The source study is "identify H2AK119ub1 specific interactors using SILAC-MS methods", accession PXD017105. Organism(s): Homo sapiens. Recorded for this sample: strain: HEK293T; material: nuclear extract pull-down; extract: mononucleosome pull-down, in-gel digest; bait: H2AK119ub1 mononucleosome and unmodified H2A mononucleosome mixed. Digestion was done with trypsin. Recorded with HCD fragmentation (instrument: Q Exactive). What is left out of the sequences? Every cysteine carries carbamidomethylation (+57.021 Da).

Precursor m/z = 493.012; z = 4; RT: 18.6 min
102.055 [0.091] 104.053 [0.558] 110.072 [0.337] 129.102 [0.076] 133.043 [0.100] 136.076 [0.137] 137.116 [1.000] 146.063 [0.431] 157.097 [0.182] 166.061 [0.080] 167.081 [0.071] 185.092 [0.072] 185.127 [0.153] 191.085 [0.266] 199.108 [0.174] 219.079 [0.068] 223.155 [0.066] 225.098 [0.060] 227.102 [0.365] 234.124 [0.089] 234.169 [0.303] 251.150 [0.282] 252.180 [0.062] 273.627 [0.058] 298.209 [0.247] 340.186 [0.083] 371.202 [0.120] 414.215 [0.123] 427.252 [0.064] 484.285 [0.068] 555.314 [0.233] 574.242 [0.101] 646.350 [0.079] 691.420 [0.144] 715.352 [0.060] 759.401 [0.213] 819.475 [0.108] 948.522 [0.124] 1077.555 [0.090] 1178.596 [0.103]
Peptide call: MSPK[Label:13C(6)15N(2)]PELTEEQK[Label:13C(6)15N(2)]QEIR[Label:13C(6)15N(4)] (prob. 99%)
PTMs: a heavy SILAC label on K4, a heavy SILAC label on K12 and a heavy SILAC label on R16 | Cleavages seen: 12 of 15 | Neutral mass: 1968.019 Da
Annotated peaks: 102.055 -> imm E, 104.053 -> imm M, 185.127 -> y1, 191.085 -> a2, 219.079 -> b2, 298.209 -> y2, 340.186 -> internal PEL, 427.252 -> y3, 555.314 -> y4, 646.350 -> y10++, 691.420 -> y5, 759.401 -> y12++, 819.475 -> y6, 948.522 -> y7, 1077.555 -> y8, 1178.596 -> y9